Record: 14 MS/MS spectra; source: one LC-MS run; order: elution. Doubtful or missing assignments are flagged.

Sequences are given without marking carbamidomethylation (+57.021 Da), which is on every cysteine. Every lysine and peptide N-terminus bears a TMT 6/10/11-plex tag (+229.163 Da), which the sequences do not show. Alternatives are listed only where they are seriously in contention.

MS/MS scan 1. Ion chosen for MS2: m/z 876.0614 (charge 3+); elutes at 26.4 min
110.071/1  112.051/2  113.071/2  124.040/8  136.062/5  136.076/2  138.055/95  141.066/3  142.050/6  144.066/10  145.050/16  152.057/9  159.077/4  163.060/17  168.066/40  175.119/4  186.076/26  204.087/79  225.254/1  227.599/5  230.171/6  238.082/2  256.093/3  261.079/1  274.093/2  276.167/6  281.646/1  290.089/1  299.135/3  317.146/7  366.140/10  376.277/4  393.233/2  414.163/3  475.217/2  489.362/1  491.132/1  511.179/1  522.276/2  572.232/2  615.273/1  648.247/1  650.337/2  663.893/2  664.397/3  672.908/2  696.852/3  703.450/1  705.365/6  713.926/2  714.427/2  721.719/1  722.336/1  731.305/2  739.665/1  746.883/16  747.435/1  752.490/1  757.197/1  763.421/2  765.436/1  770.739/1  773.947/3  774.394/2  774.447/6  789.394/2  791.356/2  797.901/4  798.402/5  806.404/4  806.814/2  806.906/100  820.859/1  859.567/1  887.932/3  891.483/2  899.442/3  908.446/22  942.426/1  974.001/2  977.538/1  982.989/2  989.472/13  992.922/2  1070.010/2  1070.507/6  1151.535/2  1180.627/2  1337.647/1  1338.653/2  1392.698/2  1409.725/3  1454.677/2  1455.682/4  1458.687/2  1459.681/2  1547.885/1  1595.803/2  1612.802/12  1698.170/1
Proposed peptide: YEQLQNETR with an N-glycan of about 1216 Da, composition not settled
Match probability: 90%
Fragment assignments: 136.076 [Y immonium], 138.055 [HexNAc fragment oxonium], 144.066 [HexNAc fragment oxonium], 168.066 [HexNAc-2H2O oxonium], 175.119 [y1], 186.076 [HexNAc-H2O oxonium], 204.087 [HexNAc oxonium], 230.171 [whole tag], 276.167 [y2], 366.140 [HexHexNAc oxonium], 393.233 [b1], 522.276 [b2], 650.337 [b3], 705.365 [Y0^2], 763.421 [b4], 806.906 [Y1^2], 891.483 [b5], 908.446 [Y2^2], 989.472 [Y3^2], 1070.507 [Y4^2], 1151.535 [Y5^2], 1409.725 [Y0], 1612.802 [Y1]

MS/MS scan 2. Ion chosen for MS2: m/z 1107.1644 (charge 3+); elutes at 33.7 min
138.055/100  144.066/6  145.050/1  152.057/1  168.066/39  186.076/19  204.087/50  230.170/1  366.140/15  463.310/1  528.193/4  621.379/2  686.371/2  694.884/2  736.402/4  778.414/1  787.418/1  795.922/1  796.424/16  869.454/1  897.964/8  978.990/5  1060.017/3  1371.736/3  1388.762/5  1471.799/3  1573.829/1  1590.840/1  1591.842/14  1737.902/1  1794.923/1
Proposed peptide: NFNYSASK with an N-glycan of about 1931 Da, composition not settled
Match probability: 90%
Fragment assignments: 138.055 [HexNAc fragment oxonium], 144.066 [HexNAc fragment oxonium], 168.066 [HexNAc-2H2O oxonium], 186.076 [HexNAc-H2O oxonium], 204.087 [HexNAc oxonium], 230.170 [whole tag], 366.140 [HexHexNAc oxonium], 463.310 [y2], 528.193 [Hex2HexNAc oxonium], 621.379 [y4], 694.884 [Y0^2], 796.424 [Y1^2], 869.454 [Y1+Fuc^2], 897.964 [Y2^2], 978.990 [Y3^2], 1060.017 [Y4^2], 1388.762 [Y0], 1591.842 [Y1], 1737.902 [Y1+Fuc], 1794.923 [Y2]

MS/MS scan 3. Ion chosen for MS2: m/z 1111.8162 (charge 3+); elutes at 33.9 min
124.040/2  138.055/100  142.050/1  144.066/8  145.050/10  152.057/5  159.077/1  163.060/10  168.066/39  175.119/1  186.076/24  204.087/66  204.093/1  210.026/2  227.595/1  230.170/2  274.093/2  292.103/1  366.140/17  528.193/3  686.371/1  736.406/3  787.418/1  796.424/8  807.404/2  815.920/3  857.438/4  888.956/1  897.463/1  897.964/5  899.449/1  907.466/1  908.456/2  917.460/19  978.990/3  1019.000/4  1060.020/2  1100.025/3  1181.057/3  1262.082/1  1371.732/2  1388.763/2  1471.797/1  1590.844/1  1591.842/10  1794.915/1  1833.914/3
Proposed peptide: WGHNVTEFQQR carrying about 1703 Da of N-glycan of unsettled composition
Match probability: 90%
Fragment assignments: 138.055 [HexNAc fragment oxonium], 144.066 [HexNAc fragment oxonium], 168.066 [HexNAc-2H2O oxonium], 175.119 [y1], 186.076 [HexNAc-H2O oxonium], 204.087 [HexNAc oxonium], 230.170 [whole tag], 366.140 [HexHexNAc oxonium], 528.193 [Hex2HexNAc oxonium], 815.920 [Y0^2], 907.466 [y7], 917.460 [Y1^2], 1019.000 [Y2^2], 1100.025 [Y3^2], 1181.057 [Y4^2], 1262.082 [Y5^2], 1833.914 [Y1]

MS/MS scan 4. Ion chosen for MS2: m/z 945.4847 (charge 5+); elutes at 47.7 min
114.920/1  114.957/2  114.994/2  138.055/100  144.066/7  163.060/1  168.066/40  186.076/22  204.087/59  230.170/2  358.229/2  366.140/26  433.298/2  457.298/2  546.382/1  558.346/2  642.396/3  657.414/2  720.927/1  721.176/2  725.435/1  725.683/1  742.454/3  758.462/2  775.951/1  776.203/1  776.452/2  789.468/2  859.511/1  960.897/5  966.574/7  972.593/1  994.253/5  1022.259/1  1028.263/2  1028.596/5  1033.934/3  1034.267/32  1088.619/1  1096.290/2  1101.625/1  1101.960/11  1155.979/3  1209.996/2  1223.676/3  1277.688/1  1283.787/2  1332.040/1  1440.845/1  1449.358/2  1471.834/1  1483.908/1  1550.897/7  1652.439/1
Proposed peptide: QVTVTTLNTN(+1825.66)ISIHKNEIGK
Match probability: 90%
Mods: an N-glycan of composition HexNAc5Hex5 on N10 | Calculated monoisotopic mass: 4722.3564 Da | Mass error: +6.5 ppm | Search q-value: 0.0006
Fragment assignments: 138.055 [HexNAc fragment oxonium], 144.066 [HexNAc fragment oxonium], 168.066 [HexNAc-2H2O oxonium], 186.076 [HexNAc-H2O oxonium], 204.087 [HexNAc oxonium], 230.170 [whole tag], 358.229 [b1], 366.140 [HexHexNAc oxonium], 433.298 [y2], 457.298 [b2], 546.382 [y3], 558.346 [b3], 642.396 [y7^2], 657.414 [b4], 742.454 [y9^2], 758.462 [b5], 775.951 [Y1^4], 776.203 [Y1^4 isotope], 776.452 [Y1^4 2nd isotope], 789.468 [y5], 859.511 [b6], 966.574 [Y0^3], 972.593 [b7], 1034.267 [Y1^3], 1101.960 [Y2^3], 1155.979 [Y3^3], 1209.996 [Y4^3], 1283.787 [y7], 1449.358 [Y0^2], 1483.908 [y9], 1550.897 [Y1^2], 1652.439 [Y2^2]

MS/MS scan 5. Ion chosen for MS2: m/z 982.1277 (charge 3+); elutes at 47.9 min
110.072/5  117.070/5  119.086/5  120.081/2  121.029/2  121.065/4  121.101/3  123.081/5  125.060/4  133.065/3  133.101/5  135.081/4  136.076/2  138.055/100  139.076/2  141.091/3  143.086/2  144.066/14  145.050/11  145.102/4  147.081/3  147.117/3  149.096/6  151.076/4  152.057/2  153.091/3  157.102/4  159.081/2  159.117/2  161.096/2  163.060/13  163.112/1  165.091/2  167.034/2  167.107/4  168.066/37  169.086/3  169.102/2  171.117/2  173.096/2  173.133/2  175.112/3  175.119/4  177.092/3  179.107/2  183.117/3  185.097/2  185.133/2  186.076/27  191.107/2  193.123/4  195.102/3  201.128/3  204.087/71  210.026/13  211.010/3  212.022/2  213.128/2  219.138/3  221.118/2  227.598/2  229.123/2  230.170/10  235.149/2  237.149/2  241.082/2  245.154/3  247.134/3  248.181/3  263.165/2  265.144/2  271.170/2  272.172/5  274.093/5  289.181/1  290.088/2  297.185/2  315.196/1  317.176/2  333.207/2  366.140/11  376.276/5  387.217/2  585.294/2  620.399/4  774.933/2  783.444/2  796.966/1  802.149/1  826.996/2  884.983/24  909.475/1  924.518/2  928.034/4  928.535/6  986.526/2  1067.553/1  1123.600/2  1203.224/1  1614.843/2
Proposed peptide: N(+1378.48)VTIECPFK
Match probability: 90%
Mods: an N-glycan of composition HexNAc2Hex6 on N1 | Calculated monoisotopic mass: 2943.3446 Da | Mass error: +5.7 ppm | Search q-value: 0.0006
Fragment assignments: 120.081 [F immonium], 138.055 [HexNAc fragment oxonium], 144.066 [HexNAc fragment oxonium], 168.066 [HexNAc-2H2O oxonium], 186.076 [HexNAc-H2O oxonium], 204.087 [HexNAc oxonium], 230.170 [whole tag], 366.140 [HexHexNAc oxonium], 376.276 [y1], 620.399 [y3], 783.444 [Y0^2], 884.983 [Y1^2], 909.475 [y5], 986.526 [Y2^2], 1067.553 [Y3^2], 1123.600 [y7]

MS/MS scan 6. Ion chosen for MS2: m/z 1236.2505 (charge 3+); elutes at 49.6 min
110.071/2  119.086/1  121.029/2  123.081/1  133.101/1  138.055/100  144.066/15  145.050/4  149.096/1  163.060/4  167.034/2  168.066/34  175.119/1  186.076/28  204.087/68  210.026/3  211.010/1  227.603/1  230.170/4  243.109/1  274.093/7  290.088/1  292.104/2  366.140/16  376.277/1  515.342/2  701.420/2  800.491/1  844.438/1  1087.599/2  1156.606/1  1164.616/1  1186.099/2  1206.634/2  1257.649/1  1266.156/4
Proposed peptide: TALWVATDHNTDNTSAILR with an N-glycan of about 1379 Da, composition not settled
Match probability: 90%
Fragment assignments: 110.071 [H immonium], 138.055 [HexNAc fragment oxonium], 144.066 [HexNAc fragment oxonium], 168.066 [HexNAc-2H2O oxonium], 175.119 [y1], 186.076 [HexNAc-H2O oxonium], 204.087 [HexNAc oxonium], 230.170 [whole tag], 366.140 [HexHexNAc oxonium], 515.342 [b3], 701.420 [b4], 800.491 [b5], 844.438 [Y1^3], 1087.599 [b8], 1164.616 [Y0^2], 1266.156 [Y1^2]

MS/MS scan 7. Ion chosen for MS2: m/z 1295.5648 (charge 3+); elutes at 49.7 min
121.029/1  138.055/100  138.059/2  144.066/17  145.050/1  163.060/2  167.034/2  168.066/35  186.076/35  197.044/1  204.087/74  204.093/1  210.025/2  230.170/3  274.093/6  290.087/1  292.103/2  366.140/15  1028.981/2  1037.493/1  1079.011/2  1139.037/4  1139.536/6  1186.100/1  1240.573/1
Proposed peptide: unidentified

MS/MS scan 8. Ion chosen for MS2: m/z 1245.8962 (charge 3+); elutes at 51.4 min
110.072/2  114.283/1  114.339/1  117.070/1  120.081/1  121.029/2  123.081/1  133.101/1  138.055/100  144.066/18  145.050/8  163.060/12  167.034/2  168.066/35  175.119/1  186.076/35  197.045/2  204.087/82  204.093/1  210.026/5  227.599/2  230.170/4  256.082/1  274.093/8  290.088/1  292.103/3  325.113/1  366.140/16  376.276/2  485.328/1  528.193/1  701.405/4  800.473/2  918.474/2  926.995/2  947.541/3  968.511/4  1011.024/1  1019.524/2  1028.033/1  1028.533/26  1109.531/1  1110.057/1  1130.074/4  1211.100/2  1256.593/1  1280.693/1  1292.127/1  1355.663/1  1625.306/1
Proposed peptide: VGVTDVFPNGTQFSR carrying about 1882 Da of N-glycan of unsettled composition, taking the precursor as the M+1 isotope peak
Match probability: 90%
Fragment assignments: 120.081 [F immonium], 138.055 [HexNAc fragment oxonium], 144.066 [HexNAc fragment oxonium], 168.066 [HexNAc-2H2O oxonium], 175.119 [y1], 186.076 [HexNAc-H2O oxonium], 204.087 [HexNAc oxonium], 230.170 [whole tag], 274.093 [NeuAc-H2O oxonium], 292.103 [NeuAc oxonium], 366.140 [HexHexNAc oxonium], 485.328 [b3], 528.193 [Hex2HexNAc oxonium], 701.405 [b5], 800.473 [b6], 926.995 [Y0^2], 947.541 [b7], 1028.533 [Y1^2], 1130.074 [Y2^2], 1211.100 [Y3^2], 1292.127 [Y4^2]

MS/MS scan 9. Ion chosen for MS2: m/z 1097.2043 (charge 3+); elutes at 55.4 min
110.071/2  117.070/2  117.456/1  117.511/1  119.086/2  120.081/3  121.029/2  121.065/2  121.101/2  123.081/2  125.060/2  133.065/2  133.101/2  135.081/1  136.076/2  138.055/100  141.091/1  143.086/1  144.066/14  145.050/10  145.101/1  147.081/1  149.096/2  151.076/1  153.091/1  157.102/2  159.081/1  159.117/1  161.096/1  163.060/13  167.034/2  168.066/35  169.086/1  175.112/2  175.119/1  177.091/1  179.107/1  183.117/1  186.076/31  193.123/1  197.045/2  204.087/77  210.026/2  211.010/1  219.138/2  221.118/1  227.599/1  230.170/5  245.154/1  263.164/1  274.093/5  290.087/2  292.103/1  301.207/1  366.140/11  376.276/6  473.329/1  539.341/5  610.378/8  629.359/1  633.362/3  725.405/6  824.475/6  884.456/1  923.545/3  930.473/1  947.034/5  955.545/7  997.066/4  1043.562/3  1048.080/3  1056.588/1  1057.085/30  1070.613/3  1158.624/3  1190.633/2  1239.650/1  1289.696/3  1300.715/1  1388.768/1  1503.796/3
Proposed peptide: AGPNGTLFVVDAYK carrying about 1379 Da of N-glycan of unsettled composition, taking the precursor as the M+1 isotope peak
Match probability: 90%
Fragment assignments: 120.081 [F immonium], 136.076 [Y immonium], 138.055 [HexNAc fragment oxonium], 144.066 [HexNAc fragment oxonium], 168.066 [HexNAc-2H2O oxonium], 186.076 [HexNAc-H2O oxonium], 204.087 [HexNAc oxonium], 230.170 [whole tag], 301.207 [b1], 366.140 [HexHexNAc oxonium], 376.276 [y1], 539.341 [y2], 610.378 [y3], 725.405 [y4], 824.475 [y5], 923.545 [y6], 955.545 [Y0^2], 1057.085 [Y1^2], 1070.613 [y7], 1158.624 [Y2^2], 1239.650 [Y3^2], 1300.715 [b11]

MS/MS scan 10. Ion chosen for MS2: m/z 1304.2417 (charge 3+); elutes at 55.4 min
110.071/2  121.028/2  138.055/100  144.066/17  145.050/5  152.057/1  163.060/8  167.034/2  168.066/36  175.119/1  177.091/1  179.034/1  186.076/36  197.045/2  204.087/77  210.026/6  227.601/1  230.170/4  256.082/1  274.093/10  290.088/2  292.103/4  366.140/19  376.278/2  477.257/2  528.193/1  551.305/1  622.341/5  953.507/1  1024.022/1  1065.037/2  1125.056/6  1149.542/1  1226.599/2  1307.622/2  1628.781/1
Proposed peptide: SSFAPPHFPVCMLGNR with an N-glycan of about 1865 Da, composition not settled
Match probability: 90%
Fragment assignments: 110.071 [H immonium], 138.055 [HexNAc fragment oxonium], 144.066 [HexNAc fragment oxonium], 168.066 [HexNAc-2H2O oxonium], 175.119 [y1], 186.076 [HexNAc-H2O oxonium], 204.087 [HexNAc oxonium], 230.170 [whole tag], 366.140 [HexHexNAc oxonium], 477.257 [b7^2], 528.193 [Hex2HexNAc oxonium], 551.305 [b3], 622.341 [b4], 953.507 [b7], 1125.056 [Y1^2], 1226.599 [Y2^2], 1307.622 [Y3^2]

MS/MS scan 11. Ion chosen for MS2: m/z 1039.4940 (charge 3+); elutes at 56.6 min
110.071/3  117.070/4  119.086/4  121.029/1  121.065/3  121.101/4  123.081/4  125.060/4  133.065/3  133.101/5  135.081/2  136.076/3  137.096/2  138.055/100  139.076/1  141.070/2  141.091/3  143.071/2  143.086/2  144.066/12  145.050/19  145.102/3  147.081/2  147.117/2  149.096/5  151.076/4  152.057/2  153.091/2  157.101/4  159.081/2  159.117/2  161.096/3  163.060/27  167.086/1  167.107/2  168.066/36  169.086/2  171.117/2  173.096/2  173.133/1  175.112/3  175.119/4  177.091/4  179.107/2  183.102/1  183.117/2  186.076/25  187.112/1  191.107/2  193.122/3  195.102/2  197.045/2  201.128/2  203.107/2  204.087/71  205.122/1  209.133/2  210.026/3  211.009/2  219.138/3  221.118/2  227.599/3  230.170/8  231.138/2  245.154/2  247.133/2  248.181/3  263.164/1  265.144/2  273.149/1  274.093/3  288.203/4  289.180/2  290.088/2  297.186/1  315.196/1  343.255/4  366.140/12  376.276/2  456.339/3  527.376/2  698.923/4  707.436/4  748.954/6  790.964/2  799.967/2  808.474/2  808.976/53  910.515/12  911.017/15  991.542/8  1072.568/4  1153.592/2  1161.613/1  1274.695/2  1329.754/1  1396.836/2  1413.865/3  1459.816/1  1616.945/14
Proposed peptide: LLAANITAELR with an N-glycan of about 1703 Da, composition not settled
Match probability: 90%
Fragment assignments: 138.055 [HexNAc fragment oxonium], 144.066 [HexNAc fragment oxonium], 168.066 [HexNAc-2H2O oxonium], 175.119 [y1], 186.076 [HexNAc-H2O oxonium], 204.087 [HexNAc oxonium], 230.170 [whole tag], 288.203 [y2], 343.255 [b1], 366.140 [HexHexNAc oxonium], 456.339 [b2], 527.376 [b3], 707.436 [Y0^2], 808.976 [Y1^2], 910.515 [Y2^2], 911.017 [Y2^2 isotope], 991.542 [Y3^2], 1072.568 [Y4^2], 1153.592 [Y5^2], 1413.865 [Y0], 1616.945 [Y1]

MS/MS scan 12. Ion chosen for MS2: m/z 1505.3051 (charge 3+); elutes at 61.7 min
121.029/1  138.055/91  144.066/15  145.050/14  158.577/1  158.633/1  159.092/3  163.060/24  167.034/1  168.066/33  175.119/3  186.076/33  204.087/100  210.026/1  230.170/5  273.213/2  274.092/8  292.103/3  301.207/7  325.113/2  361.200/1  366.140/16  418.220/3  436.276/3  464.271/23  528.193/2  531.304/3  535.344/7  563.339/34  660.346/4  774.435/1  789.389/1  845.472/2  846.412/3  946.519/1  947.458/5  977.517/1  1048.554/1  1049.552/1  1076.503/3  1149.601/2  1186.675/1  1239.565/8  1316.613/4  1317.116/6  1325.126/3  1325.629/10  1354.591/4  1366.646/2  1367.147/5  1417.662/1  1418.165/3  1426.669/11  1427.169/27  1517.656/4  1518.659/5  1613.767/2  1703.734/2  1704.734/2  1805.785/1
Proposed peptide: AYVPNATWYDYETGEELGWR, glycosylated (about 1865 Da of glycan, composition uncertain)
Match probability: 90%
Fragment assignments: 138.055 [HexNAc fragment oxonium], 144.066 [HexNAc fragment oxonium], 159.092 [W immonium], 168.066 [HexNAc-2H2O oxonium], 175.119 [y1], 186.076 [HexNAc-H2O oxonium], 204.087 [HexNAc oxonium], 230.170 [whole tag], 273.213 [a1], 301.207 [b1], 361.200 [y2], 366.140 [HexHexNAc oxonium], 418.220 [y3], 436.276 [a2], 464.271 [b2], 528.193 [Hex2HexNAc oxonium], 531.304 [y4], 535.344 [a3], 563.339 [b3], 660.346 [y5], 774.435 [b5], 789.389 [y6], 845.472 [b6], 846.412 [y7], 946.519 [b7], 947.458 [y8], 1076.503 [y9], 1239.565 [y10], 1325.126 [Y0^2], 1354.591 [y11], 1426.669 [Y1^2], 1427.169 [Y1^2 isotope], 1517.656 [y12], 1518.659 [y12 isotope], 1703.734 [y13], 1704.734 [y13 isotope]

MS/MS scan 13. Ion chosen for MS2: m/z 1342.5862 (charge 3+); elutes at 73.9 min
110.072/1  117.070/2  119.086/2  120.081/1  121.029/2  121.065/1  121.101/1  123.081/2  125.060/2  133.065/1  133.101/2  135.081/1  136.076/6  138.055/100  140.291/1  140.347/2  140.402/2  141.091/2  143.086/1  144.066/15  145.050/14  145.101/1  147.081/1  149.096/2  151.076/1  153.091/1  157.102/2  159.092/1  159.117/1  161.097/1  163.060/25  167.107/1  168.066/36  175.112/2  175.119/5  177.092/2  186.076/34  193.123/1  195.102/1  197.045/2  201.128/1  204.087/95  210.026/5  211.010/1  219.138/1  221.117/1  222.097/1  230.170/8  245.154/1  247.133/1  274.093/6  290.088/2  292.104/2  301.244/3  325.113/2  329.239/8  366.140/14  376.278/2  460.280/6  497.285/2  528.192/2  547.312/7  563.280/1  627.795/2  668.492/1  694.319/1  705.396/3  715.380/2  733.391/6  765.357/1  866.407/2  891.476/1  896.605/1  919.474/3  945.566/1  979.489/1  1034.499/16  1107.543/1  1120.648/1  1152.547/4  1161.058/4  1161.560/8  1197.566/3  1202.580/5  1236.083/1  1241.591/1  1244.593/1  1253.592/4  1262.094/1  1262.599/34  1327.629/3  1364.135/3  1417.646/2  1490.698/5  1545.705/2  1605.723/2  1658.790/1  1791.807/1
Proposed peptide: VMSWWDYGYQITAMANR, glycosylated (about 1705 Da of glycan, composition uncertain)
Match probability: 90%
Fragment assignments: 136.076 [Y immonium], 138.055 [HexNAc fragment oxonium], 144.066 [HexNAc fragment oxonium], 159.092 [W immonium], 168.066 [HexNAc-2H2O oxonium], 175.119 [y1], 186.076 [HexNAc-H2O oxonium], 204.087 [HexNAc oxonium], 230.170 [whole tag], 301.244 [a1], 329.239 [b1], 366.140 [HexHexNAc oxonium], 460.280 [b2], 528.192 [Hex2HexNAc oxonium], 547.312 [b3], 705.396 [a4], 715.380 [b4-18], 733.391 [b4], 891.476 [a5], 919.474 [b5], 1034.499 [b6], 1161.058 [Y0^2], 1161.560 [Y0^2 isotope], 1197.566 [b7], 1262.599 [Y1^2], 1364.135 [Y2^2], 1417.646 [b9], 1545.705 [b10], 1658.790 [b11]

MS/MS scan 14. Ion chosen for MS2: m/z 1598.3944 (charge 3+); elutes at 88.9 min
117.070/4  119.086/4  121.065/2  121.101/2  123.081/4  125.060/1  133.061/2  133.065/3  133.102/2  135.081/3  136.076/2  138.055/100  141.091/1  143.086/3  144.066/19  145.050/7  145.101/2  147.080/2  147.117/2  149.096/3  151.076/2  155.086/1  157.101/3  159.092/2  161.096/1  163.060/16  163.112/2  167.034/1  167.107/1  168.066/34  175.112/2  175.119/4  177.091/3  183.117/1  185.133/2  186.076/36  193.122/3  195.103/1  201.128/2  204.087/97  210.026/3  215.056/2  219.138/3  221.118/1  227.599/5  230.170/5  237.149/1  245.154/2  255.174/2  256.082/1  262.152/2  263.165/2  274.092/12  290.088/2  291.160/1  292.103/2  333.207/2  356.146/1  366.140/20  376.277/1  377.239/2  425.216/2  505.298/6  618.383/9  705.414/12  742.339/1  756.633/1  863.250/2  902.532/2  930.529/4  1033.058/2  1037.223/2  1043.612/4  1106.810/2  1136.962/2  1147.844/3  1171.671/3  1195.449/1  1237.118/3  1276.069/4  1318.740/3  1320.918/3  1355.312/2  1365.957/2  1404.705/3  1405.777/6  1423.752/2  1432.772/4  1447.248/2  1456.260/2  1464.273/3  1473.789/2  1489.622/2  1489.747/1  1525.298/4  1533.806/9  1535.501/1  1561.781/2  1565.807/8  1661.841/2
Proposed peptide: FQISPQLQFSPEEVLGM(+15.99)VLNYSR carrying about 1865 Da of N-glycan of unsettled composition, taking the precursor as the M+1 isotope peak
Match probability: 90%
Fragment assignments: 136.076 [Y immonium], 138.055 [HexNAc fragment oxonium], 144.066 [HexNAc fragment oxonium], 168.066 [HexNAc-2H2O oxonium], 175.119 [y1], 186.076 [HexNAc-H2O oxonium], 204.087 [HexNAc oxonium], 230.170 [whole tag], 262.152 [y2], 356.146 [internal-PEE], 366.140 [HexHexNAc oxonium], 377.239 [b1], 425.216 [y3], 505.298 [b2], 618.383 [b3], 705.414 [b4], 902.532 [a6], 930.529 [b6], 1043.612 [b7], 1171.671 [b8], 1318.740 [b9], 1405.777 [b10], 1464.273 [Y0^2], 1565.807 [Y1^2]

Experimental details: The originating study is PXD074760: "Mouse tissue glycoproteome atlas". This sample is of Mus musculus origin. This study builds a tissue-resolved N-glycoproteome and proteome atlas of adult male and female C57BL/6N mice across 19 tissues to find sex-linked glycosylation differences. For each tissue, digests from five male and five female mice plus a pooled reference were TMT11plex-labelled, then analysed as HILIC-enriched glycopeptide and unenriched peptide fractions. Experimental condition: strain: C57BL/6N; material: small intestine; extract: glycopeptide enriched (ZIC-HILIC); sex: 5 male and 5 female mice plus pooled reference in one TMT set. Digestion protease: trypsin. Peptides were fragmented with HCD and the spectra were recorded on Orbitrap Exploris 240.